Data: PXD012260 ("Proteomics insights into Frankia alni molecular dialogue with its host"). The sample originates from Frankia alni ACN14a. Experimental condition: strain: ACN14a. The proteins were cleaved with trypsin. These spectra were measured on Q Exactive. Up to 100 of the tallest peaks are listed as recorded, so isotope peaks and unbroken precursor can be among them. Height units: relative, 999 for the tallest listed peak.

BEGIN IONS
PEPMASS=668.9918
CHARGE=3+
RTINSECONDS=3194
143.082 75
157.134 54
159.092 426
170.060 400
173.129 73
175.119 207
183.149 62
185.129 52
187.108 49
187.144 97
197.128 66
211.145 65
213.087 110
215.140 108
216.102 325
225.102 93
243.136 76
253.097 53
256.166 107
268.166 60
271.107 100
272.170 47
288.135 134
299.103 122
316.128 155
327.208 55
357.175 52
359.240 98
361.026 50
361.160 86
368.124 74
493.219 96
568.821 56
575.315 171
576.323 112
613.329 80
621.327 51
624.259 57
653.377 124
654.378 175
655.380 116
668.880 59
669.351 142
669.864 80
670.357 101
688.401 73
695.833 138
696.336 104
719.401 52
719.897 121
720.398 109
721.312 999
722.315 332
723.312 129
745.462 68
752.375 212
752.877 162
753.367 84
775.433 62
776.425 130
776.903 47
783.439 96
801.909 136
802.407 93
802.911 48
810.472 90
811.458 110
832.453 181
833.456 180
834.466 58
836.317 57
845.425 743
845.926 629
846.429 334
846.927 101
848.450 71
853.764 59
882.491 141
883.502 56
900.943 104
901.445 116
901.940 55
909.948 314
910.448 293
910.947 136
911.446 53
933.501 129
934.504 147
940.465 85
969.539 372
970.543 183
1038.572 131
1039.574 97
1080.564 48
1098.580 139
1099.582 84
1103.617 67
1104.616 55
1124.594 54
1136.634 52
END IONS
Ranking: {"WESVLGRLEVDPMSC[Carbamidomethyl]AR": "99%"}
Modified residues: carbamidomethylation on C15 | Formula: C85H137N25O27S2 | Intensity explained: 47% | Measured neutral mass: 2003.954 Da | Order not fixed by the main ion series: G6-D11, S14-A16
Interpreted peaks: {"159.092": "immonium W", "175.119": "y1", "288.135": "a2", "316.128": "b2", "361.160": "y6²⁺", "493.219": "y4", "624.259": "y5", "695.833": "y12²⁺", "696.336": "y12²⁺ M+1", "721.312": "y6", "722.315": "y6 M+1", "723.312": "y6 M+2", "752.375": "y13²⁺", "752.877": "y13²⁺ M+1", "801.909": "y14²⁺", "802.407": "y14²⁺ M+1", "802.911": "y14²⁺ M+2", "845.425": "y15²⁺", "845.926": "y15²⁺ M+1", "846.429": "y15²⁺ M+2", "846.927": "y15²⁺ M+3", "900.943": "y16-H2O²⁺", "901.445": "y16-H2O²⁺ M+1", "901.940": "y16-H2O²⁺ M+2", "909.948": "y16²⁺", "910.448": "y16²⁺ M+1", "910.947": "y16²⁺ M+2", "911.446": "y16²⁺ M+3"}
Likely also present: AALAAETNSAGLTGSITDALR, 3+, precursor 668.35. Ions: b2 143.082, b3 256.166, y3 359.240, y5 575.315, y6 688.401, y7 775.433, y8 832.453, y9 933.501